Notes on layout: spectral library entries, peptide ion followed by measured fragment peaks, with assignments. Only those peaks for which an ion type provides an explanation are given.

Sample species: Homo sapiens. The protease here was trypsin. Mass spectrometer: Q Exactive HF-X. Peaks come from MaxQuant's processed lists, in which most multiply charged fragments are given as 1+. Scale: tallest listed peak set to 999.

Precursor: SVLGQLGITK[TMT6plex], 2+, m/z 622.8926
101.071 169 immonium Q
159.113 441 a2
187.108 475 b2
230.170 847 whole tag
282.181 98 b3-H2O
299.171 353 LGQ internal
300.192 114 b3
339.202 58 b4-H2O
376.275 480 y1
477.323 855 y2
590.407 172 y3
647.429 999 y4
760.513 402 y5
870.559 46 y6-H2O
945.593 132 y7
Confidence in the match: very strong